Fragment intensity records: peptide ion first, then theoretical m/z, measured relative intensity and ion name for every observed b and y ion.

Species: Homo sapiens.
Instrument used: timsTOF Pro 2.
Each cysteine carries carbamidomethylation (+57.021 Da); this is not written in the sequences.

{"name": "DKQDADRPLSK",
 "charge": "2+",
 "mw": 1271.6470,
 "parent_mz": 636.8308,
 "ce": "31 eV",
 "masses": [372.188, 444.282, 487.215, 600.383, 673.279, 786.447, 901.474, 1029.532, 1126.549],
 "heights": [100, 56, 97, 67, 47, 88, 75, 67, 83],
 "annotation": ["b3", "y4", "b4", "y5", "b6", "y7", "y8", "y9", "b10"]}

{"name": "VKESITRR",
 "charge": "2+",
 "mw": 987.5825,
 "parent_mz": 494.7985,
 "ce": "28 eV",
 "masses": [357.213, 432.268, 632.384, 761.426, 814.478],
 "heights": [48, 83, 39, 100, 35],
 "annotation": ["b3", "y3", "y5", "y6", "b7"]}

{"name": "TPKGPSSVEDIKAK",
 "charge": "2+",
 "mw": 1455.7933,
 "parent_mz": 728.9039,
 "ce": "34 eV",
 "masses": [327.203, 459.329, 998.479, 1073.584, 1111.563, 1130.605],
 "heights": [94, 53, 92, 43, 80, 100],
 "annotation": ["b3", "y4", "b10", "y10", "b11", "y11"]}

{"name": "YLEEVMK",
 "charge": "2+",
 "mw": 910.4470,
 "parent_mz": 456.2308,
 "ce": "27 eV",
 "masses": [277.155, 278.153, 377.222, 406.197, 506.264, 535.240, 634.308, 635.307, 748.391],
 "heights": [10, 13, 8, 5, 13, 9, 8, 100, 36],
 "annotation": ["b2", "y2", "y3", "b3", "y4", "b4", "b5", "y5", "y6"]}

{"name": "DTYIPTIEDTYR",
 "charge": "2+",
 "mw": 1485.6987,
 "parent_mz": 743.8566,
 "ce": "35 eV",
 "masses": [217.082, 380.145, 439.230, 493.229, 554.257, 590.282, 683.299, 691.330, 796.384, 804.414, 897.431, 933.456, 994.484, 1048.483, 1107.568, 1270.631, 1312.594],
 "heights": [10, 79, 9, 32, 17, 14, 8, 10, 12, 2, 15, 9, 100, 2, 7, 4, 2],
 "annotation": ["b2", "b3", "y3", "b4", "y4", "b5", "y5", "b6", "y6", "b7", "y7", "b8", "y8", "b9", "y9", "y10", "b11"]}

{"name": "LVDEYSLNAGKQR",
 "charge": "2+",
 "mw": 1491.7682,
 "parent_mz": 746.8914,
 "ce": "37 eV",
 "masses": [303.178, 457.229, 488.294, 559.331, 673.374, 786.458, 873.490, 1036.553, 1280.623],
 "heights": [51, 44, 100, 49, 36, 74, 64, 37, 11],
 "annotation": ["y2", "b4", "y4", "y5", "y6", "y7", "y8", "y9", "y11"]}

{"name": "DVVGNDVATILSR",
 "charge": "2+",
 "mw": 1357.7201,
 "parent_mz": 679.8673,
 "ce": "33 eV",
 "masses": [215.103, 262.151, 314.171, 371.193, 375.235, 485.235, 488.319, 589.367, 600.262, 660.404, 699.331, 759.472, 770.368, 871.416, 874.499, 988.542, 1045.564, 1144.632],
 "heights": [17, 26, 20, 44, 33, 23, 35, 18, 11, 69, 8, 48, 19, 41, 9, 31, 100, 37],
 "annotation": ["b2", "y2", "b3", "b4", "y3", "b5", "y4", "y5", "b6", "y6", "b7", "y7", "b8", "b9", "y8", "y9", "y10", "y11"]}

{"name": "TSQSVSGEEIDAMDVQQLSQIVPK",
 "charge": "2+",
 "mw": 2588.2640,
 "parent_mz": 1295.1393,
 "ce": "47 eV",
 "masses": [343.234, 456.318, 503.246, 584.377, 590.278, 671.409, 905.385, 912.551, 1018.469, 1335.573],
 "heights": [83, 47, 10, 35, 100, 45, 44, 32, 70, 28],
 "annotation": ["y3", "y4", "b5", "y5", "b6", "y6", "b9", "y8", "b10", "b13"]}

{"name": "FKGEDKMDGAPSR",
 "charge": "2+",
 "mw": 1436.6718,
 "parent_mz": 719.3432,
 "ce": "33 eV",
 "masses": [262.151, 462.235, 487.262, 577.262, 602.289, 705.357, 733.330, 836.397, 951.424, 976.452, 1079.483, 1162.516, 1176.535],
 "heights": [100, 59, 51, 49, 63, 61, 87, 37, 55, 65, 51, 80, 12],
 "annotation": ["y2", "b4", "y5", "b5", "y6", "b6", "y7", "b7", "b8", "y9", "b10", "y11", "b11"]}

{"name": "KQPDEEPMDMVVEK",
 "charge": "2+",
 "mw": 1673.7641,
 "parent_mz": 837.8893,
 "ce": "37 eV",
 "masses": [375.224, 598.283, 605.333, 720.360, 1070.446, 1077.495, 1201.486, 1206.538, 1418.618],
 "heights": [100, 51, 28, 62, 79, 21, 15, 22, 44],
 "annotation": ["y3", "b5", "y5", "y6", "b9", "y9", "b10", "y10", "y12"]}

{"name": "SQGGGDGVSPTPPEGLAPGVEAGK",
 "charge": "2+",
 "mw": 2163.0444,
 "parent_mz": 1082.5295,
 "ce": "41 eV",
 "masses": [275.171, 502.189, 559.211, 560.304, 657.357, 658.279, 728.394, 745.311, 898.499, 943.412, 1040.464, 1221.647, 1419.748, 1436.665, 1506.780],
 "heights": [100, 96, 35, 38, 70, 80, 87, 68, 41, 33, 38, 78, 58, 14, 38],
 "annotation": ["y3", "b6", "b7", "y6", "y7", "b8", "y8", "b9", "y10", "b11", "b12", "y13", "y15", "b16", "y16"]}

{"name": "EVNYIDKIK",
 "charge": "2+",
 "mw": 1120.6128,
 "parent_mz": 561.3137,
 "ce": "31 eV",
 "masses": [260.197, 343.161, 388.292, 503.319, 506.225, 616.403, 619.309, 779.466, 893.509, 975.515, 992.578],
 "heights": [28, 40, 27, 70, 20, 45, 23, 41, 100, 60, 12],
 "annotation": ["y2", "b3", "y3", "y4", "b4", "y5", "b5", "y6", "y7", "b8", "y8"]}

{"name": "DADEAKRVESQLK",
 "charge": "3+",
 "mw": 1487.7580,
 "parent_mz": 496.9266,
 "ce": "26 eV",
 "masses": [260.197, 302.098, 388.255, 430.253, 475.287, 494.301, 507.746, 529.819, 551.262, 594.341, 604.330, 615.292, 651.854, 671.833, 687.373, 703.398, 786.374, 885.442, 1101.517, 1229.576],
 "heights": [18, 15, 11, 25, 13, 28, 22, 13, 17, 62, 19, 30, 100, 36, 17, 28, 3, 12, 12, 6],
 "annotation": ["y2", "b3", "y3", "y7^2+", "y4", "y8^2+", "b9^2+", "y9^2+", "b10^2+", "y10^2+", "y5", "b11^2+", "y11^2+", "b12^2+", "y12^2+", "y6", "b7", "b8", "b10", "b11"]}